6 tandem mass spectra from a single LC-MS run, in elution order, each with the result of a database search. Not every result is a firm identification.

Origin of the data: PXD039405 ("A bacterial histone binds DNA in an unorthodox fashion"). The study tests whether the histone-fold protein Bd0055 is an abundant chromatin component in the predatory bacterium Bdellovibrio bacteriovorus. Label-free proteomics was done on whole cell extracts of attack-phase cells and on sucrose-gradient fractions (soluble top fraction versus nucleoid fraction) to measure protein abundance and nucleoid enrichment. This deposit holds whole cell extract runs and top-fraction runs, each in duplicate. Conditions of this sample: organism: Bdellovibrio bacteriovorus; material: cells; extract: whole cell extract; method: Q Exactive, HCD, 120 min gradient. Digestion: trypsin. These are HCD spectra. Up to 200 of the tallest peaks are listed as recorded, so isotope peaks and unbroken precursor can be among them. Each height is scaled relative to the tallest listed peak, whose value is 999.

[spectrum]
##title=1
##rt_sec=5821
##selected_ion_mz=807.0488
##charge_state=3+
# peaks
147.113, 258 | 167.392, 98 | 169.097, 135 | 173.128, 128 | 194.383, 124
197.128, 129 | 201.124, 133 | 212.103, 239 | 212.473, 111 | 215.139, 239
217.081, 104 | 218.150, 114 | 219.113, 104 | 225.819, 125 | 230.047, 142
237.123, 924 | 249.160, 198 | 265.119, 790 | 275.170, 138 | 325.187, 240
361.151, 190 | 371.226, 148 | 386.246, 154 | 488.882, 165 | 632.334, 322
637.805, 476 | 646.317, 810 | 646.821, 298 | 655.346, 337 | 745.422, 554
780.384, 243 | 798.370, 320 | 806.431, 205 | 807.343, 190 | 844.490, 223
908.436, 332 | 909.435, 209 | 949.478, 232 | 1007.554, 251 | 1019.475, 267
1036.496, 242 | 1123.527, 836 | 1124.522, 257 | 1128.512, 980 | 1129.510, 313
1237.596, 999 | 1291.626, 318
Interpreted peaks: y1 +K at 147.113; y6 at 780.384; y7 +Q at 908.436; y8 +Q at 1036.496; y9 +S at 1123.527; y11 +PA at 1291.626; y11^2 at 646.317; b6 at 655.346; b11 at 1128.512; y8-NH3 at 1019.475; y11-NH3^2 at 637.805; int. PNI at 325.187; y11^2 iso1 at 646.821; y7 iso1 at 909.435; y9 iso1 at 1124.522; b11 iso1 at 1129.510
Likeliest peptide: DSKPNIVGDSDPASQQEN(deam)EFLK
Certainty: likely

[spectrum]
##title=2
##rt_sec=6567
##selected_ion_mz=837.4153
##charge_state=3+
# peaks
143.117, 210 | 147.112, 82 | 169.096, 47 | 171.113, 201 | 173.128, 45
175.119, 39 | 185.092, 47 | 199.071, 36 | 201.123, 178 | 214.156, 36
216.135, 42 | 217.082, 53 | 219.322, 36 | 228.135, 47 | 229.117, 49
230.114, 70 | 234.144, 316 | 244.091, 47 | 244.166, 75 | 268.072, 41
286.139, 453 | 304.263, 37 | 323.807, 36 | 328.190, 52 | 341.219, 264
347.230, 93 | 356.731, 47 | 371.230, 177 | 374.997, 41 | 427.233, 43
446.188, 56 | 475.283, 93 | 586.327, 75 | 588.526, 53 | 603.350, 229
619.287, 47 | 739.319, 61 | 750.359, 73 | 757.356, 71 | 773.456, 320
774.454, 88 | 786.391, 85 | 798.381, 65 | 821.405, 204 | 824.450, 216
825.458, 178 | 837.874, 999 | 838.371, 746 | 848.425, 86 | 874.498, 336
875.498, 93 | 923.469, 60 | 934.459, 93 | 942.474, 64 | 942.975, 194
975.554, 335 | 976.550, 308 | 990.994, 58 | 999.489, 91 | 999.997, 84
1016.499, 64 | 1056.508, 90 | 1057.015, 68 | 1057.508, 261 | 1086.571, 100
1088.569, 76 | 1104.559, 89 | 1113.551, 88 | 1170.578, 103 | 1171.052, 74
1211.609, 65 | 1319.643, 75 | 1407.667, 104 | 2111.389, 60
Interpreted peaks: y1 +K at 147.112; y2 +S at 234.144; y3 +I at 347.230; y4 +Q at 475.283; y5 +Q at 603.350; y7 +GI at 773.456; y8 +T at 874.498; y9 +T at 975.554; y14^2 at 750.359; y16^2 +AA at 821.405; y18^2 +EI at 942.474; y19^2 +N at 999.489; y20^2 +N at 1056.508; y22^2 +DL at 1170.578; b2 +VA at 171.113; b3 +D at 286.139; y2-H2O at 216.135; y5-NH3 at 586.327; y10-NH3 at 1086.571; y19-NH3^2 at 990.994; y21-NH3^2 at 1104.559; b7-NH3 at 739.319; a2 at 143.117; int. IS-CO at 173.128; int. IS at 201.123; int. LN at 228.135; int. DL at 229.117; int. QT at 230.114; int. NE at 244.091; y7 iso1 at 774.454; y8 iso1 at 875.498; y9 iso1 at 976.550; y19^2 iso1 at 999.997; y20^2 iso1 at 1057.015
Likeliest peptide: VADLNNEIAAASSEQTTGIQQISK with a sodium ion in place of a proton (+21.982 Da); the site is not settled
Certainty: very likely

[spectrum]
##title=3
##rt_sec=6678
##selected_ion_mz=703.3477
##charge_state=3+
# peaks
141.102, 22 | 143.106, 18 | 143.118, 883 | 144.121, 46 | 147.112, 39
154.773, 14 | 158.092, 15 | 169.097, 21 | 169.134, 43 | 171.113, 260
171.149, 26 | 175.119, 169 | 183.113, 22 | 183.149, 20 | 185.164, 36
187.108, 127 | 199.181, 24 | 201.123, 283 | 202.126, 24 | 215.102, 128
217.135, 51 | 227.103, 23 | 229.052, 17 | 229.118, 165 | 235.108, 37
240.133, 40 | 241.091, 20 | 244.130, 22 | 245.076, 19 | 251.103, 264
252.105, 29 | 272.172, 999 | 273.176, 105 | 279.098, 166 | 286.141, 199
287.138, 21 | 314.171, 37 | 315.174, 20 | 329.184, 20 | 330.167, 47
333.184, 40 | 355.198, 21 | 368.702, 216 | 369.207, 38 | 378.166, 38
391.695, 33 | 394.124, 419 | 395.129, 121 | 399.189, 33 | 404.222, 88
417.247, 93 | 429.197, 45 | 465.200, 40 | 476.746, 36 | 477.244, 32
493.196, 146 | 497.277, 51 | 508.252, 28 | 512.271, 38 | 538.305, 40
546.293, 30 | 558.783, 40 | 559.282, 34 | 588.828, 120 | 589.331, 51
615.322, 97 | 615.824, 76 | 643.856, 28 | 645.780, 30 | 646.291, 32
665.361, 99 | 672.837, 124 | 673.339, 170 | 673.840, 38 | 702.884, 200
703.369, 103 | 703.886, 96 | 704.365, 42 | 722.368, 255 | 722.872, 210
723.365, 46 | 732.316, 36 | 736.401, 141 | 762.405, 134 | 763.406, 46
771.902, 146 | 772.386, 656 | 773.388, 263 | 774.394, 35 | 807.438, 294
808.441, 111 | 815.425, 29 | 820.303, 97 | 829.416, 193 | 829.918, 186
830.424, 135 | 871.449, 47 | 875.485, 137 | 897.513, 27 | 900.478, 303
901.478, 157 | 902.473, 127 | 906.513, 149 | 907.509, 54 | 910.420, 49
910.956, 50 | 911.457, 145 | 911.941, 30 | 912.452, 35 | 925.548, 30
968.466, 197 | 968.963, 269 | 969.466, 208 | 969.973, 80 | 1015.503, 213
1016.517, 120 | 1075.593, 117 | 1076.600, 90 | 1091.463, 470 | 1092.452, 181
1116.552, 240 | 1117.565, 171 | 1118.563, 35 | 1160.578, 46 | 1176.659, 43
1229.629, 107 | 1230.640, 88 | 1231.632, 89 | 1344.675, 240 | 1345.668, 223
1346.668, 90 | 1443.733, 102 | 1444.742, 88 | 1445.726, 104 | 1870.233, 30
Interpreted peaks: y1 +R at 175.119; y3 +IE at 417.247; y4 +E at 546.293; y6 +PE at 772.386; y7 +K at 900.478; y8 +D at 1015.503; y8^2 at 508.252; y9 +T at 1116.552; y9^2 at 558.783; y10 +L at 1229.629; y10^2 at 615.322; y11 +D at 1344.675; y11^2 at 672.837; y12 +V at 1443.733; y12^2 at 722.368; y13^2 +V at 771.902; y14^2 +D at 829.416; y15^2 +Y at 910.956; y16^2 +D at 968.466; b2 +GI at 171.113; b3 +D at 286.141; y1-NH3 at 158.092; y2-NH3 at 287.138; a2 at 143.118; int. DVV at 314.171; int. DLT at 330.167; int. KPE at 355.198; int. YDV at 378.166; int. DYD at 394.124; int. DVVD at 429.197; int. DYDV at 493.196; a2 iso1 at 144.121; int. DYD iso1 at 395.129; y9^2 iso1 at 559.282; y10^2 iso1 at 615.824; y11^2 iso1 at 673.339; y11^2 iso2 at 673.840; y12^2 iso1 at 722.872; y6 iso1 at 773.388; y6 iso2 at 774.394; y14^2 iso1 at 829.918; y14^2 iso2 at 830.424; y7 iso1 at 901.478; y15^2 iso1 at 911.457; y16^2 iso1 at 968.963; y16^2 iso2 at 969.466; y16^2 iso3 at 969.973; y10 iso1 at 1230.640; y11 iso1 at 1345.668; y11 iso2 at 1346.668; y12 iso1 at 1444.742
Likeliest peptide: GIDYDVVDLTDKPEEIER via the M+2 peak
Certainty: near certain

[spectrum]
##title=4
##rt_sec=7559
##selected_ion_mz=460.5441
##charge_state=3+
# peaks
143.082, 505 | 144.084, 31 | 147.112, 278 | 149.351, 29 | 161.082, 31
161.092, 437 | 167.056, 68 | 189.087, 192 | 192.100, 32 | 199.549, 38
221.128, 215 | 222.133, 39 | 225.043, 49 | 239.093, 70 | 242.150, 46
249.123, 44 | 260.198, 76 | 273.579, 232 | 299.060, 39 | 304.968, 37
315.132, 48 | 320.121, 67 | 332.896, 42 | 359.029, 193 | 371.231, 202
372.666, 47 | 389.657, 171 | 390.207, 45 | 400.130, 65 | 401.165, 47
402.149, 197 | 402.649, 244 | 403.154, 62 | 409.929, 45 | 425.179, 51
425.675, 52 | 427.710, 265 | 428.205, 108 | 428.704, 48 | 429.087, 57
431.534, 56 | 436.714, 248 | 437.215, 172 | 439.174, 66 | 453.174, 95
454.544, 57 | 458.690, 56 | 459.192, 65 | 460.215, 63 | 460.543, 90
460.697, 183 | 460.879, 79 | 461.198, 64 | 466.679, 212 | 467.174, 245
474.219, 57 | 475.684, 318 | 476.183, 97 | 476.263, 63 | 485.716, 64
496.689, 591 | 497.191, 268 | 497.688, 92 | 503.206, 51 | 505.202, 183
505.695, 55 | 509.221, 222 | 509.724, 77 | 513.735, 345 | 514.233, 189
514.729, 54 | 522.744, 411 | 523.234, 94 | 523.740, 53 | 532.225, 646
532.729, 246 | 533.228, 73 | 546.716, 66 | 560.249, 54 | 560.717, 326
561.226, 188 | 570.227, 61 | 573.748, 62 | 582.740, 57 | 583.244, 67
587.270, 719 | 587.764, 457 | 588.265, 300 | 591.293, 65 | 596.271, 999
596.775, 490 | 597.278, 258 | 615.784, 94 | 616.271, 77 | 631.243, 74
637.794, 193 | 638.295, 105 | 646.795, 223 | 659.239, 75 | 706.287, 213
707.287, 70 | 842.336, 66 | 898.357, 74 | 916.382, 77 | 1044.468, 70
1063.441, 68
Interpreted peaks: y1 +K at 147.112; y2 +L at 260.198; y9 at 1044.468; y9^2 at 522.744; y10^2 +F at 596.271; y11^2 +T at 646.795; y11^3 at 431.534; b2 +ST at 189.087; b6 at 659.239; y3-NH3 at 371.231; y8-NH3^2 at 485.716; y9-H2O^2 at 513.735; y10-H2O^2 at 587.270; y10-NH3^2 at 587.764; y11-H2O^2 at 637.794; a2 at 161.092; a6 at 631.243; p-H2O^3 at 454.544; p^3 at 460.543; int. ADQ at 315.132; p^3 iso1 at 460.879; y9-H2O^2 iso1 at 514.233; y9-H2O^2 iso2 at 514.729; y10-NH3^2 iso1 at 588.265; y10^2 iso1 at 596.775; y10^2 iso2 at 597.278; y11-H2O^2 iso1 at 638.295
Likeliest peptide: STFGDLFADQLK with a calcium ion in place of two protons (+37.947 Da) (unlocalised)
Certainty: very likely

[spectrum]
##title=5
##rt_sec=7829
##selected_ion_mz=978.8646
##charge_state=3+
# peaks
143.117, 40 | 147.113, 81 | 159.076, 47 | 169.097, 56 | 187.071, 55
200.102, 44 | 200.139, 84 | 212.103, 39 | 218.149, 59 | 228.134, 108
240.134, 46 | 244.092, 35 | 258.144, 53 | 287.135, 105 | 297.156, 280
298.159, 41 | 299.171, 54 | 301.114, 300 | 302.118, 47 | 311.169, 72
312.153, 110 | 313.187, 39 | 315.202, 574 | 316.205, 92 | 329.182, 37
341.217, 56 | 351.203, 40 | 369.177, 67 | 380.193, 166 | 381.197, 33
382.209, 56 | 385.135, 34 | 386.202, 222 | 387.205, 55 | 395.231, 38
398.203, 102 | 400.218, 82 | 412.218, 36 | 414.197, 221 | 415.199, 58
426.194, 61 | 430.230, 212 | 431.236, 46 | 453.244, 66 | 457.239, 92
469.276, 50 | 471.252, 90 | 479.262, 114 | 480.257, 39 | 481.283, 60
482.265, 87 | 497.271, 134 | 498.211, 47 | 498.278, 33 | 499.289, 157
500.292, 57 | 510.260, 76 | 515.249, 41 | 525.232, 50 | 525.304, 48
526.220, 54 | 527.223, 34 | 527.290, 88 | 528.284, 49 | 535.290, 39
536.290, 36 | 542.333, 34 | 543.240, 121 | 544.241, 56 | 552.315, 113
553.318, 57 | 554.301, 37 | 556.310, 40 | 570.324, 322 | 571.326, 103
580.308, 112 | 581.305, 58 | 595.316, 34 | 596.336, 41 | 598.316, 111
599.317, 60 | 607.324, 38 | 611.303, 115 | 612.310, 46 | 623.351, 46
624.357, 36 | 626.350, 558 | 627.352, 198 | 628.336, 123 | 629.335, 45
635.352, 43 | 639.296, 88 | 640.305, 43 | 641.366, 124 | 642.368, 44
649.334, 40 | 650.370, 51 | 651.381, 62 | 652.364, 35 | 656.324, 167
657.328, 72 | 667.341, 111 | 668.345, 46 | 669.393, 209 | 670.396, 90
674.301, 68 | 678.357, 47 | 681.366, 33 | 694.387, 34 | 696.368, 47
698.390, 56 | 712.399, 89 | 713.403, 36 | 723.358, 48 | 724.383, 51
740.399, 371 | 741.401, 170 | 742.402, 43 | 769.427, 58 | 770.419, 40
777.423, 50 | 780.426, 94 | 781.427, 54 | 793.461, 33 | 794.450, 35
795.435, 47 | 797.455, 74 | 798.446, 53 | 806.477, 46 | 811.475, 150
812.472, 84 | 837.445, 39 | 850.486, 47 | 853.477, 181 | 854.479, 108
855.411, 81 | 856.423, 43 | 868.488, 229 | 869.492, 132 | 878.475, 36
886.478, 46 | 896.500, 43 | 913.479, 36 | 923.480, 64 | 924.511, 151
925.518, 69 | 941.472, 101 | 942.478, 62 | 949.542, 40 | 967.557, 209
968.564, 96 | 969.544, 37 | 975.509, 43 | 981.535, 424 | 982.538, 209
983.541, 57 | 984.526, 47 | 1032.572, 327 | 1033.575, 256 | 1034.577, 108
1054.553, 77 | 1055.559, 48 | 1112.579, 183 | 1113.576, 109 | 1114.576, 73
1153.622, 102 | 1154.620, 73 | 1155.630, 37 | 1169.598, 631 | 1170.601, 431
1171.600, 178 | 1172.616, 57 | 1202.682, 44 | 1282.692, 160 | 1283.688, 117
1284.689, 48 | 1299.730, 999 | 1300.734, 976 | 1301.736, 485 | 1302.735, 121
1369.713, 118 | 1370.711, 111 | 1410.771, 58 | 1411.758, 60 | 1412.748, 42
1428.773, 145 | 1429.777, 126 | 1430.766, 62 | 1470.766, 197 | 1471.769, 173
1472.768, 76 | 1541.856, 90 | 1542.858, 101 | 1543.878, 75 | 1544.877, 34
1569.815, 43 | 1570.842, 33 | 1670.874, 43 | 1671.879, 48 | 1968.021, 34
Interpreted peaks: y1 +K at 147.113; y2 +A at 218.149; y3 +P at 315.202; y4 +D at 430.230; y6 +PV at 626.350; y7 +N at 740.399; y8 +L at 853.477; y9 +A at 924.511; y10 +G at 981.535; y11 +M at 1112.579; y12 +G at 1169.598; y13 +I at 1282.692; y14 +S at 1369.713; y15 +T at 1470.766; y16 +V at 1569.815; y17 +T at 1670.874; b3 +AVS at 258.144; b4 +A at 329.182; b5 +Q at 457.239; b6 +L at 570.324; b7 +V at 669.393; b10 +AAG at 868.488; b11 +V at 967.557; y2-H2O at 200.139; y4-H2O at 412.218; y10-H2O^2 at 482.265; y20-NH3^2 at 975.509; b3-H2O at 240.134; b4-H2O at 311.169; b6-H2O at 552.315; b7-H2O at 651.381; b7-NH3 at 652.364; b9-H2O at 793.461; b10-H2O at 850.486; b11-H2O at 949.542; a2 at 143.117; a6 at 542.333; int. SA at 159.076; int. PA at 169.097; int. AQ at 200.102; int. NP at 212.103; int. LN at 228.134; int. SAQ at 287.135; int. PAQ at 297.156; int. ALN at 299.171; int. PVD at 312.153; int. AQL at 313.187; int. QLV at 341.217; int. VSAQ at 386.202; int. PAQT at 398.203; int. SAQL at 400.218; int. PAQTV at 497.271; int. PAQTVT at 598.316; int. PAQ iso1 at 298.159; y3 iso1 at 316.205; int. VSAQ iso1 at 387.205; y4 iso1 at 431.236; int. PAQTV iso1 at 498.278; b6-H2O iso1 at 553.318; b6 iso1 at 571.326; int. PAQTVT iso1 at 599.317; y6 iso1 at 627.352; b7 iso1 at 670.396; y7 iso1 at 741.401; y7 iso2 at 742.402; y8 iso1 at 854.479; b10 iso1 at 869.492; y9 iso1 at 925.518; b11 iso1 at 968.564; y10 iso1 at 982.538; y10 iso2 at 983.541; y11 iso1 at 1113.576; y11 iso2 at 1114.576; y12 iso1 at 1170.601; y12 iso2 at 1171.600; y13 iso1 at 1283.688; y13 iso2 at 1284.689; y14 iso1 at 1370.711; y15 iso1 at 1471.769; y15 iso2 at 1472.768; y17 iso1 at 1671.879
Likeliest peptide: AVSAQLVAAGVPAQTVTSIGMGALNPVDPAK via the M+1 peak
Certainty: near certain

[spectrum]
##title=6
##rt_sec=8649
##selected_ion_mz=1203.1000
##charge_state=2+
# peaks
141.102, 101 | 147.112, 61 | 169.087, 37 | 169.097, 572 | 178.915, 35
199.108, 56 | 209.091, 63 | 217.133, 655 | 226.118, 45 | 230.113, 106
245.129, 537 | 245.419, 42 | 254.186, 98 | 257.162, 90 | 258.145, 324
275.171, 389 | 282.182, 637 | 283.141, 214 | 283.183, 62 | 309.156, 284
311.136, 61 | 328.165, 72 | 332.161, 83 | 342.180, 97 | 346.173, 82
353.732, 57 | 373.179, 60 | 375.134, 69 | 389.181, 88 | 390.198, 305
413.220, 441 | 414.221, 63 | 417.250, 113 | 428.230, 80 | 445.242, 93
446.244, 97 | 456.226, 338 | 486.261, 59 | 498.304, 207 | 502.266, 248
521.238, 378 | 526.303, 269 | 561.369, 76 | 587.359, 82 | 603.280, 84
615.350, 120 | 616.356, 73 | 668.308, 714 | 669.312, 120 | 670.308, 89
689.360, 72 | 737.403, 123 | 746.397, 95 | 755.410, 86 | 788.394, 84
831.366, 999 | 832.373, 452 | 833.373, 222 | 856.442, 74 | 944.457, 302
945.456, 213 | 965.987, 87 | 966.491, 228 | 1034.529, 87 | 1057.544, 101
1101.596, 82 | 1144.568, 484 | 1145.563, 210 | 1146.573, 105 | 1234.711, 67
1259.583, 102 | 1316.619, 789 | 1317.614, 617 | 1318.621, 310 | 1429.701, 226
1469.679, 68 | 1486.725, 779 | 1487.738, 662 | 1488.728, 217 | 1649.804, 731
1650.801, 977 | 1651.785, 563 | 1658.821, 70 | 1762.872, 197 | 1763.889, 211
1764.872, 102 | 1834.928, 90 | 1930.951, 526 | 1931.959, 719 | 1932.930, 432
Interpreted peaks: y1 +K at 147.112; y2 +Q at 275.171; y3 +D at 390.198; y4 +M at 521.238; y5 +F at 668.308; y6 +Y at 831.366; y7 +I at 944.457; y8 +L at 1057.544; y9 +S at 1144.568; y10 +D at 1259.583; y11 +G at 1316.619; y12 +I at 1429.701; y13 +G at 1486.725; y14 +Y at 1649.804; y15 +I at 1762.872; y17 +PA at 1930.951; y17^2 at 965.987; b3 +GAT at 230.113; b8 at 755.410; y2-H2O at 257.162; y2-NH3 at 258.145; b4-H2O at 309.156; b5-H2O at 456.226; b8-H2O at 737.403; int. PA-CO at 141.102; int. PA at 169.097; int. TP at 199.108; int. PF-CO at 217.133; int. PF at 245.129; int. PAI at 282.182; int. YF at 311.136; int. TPF-H2O at 328.165; int. PFP at 342.180; int. TPF at 346.173; int. MDQ at 375.134; int. PFPA at 413.220; int. PAIY at 445.242; int. PAIYG at 502.266; int. PFPAI at 526.303; int. PAIYGI at 615.350; int. PAI iso1 at 283.183; int. PFPA iso1 at 414.221; int. PAIYGI iso1 at 616.356; y5 iso1 at 669.312; y6 iso1 at 832.373; y6 iso2 at 833.373; y7 iso1 at 945.456; y17^2 iso1 at 966.491; y9 iso1 at 1145.563; y9 iso2 at 1146.573; y11 iso1 at 1317.614; y11 iso2 at 1318.621; y13 iso1 at 1487.738; y14 iso1 at 1650.801; y15 iso1 at 1763.889; y17 iso1 at 1931.959
Likeliest peptide: GATPFPAIYGIGDSLIYFMDQK via the M+1 peak
Certainty: near certain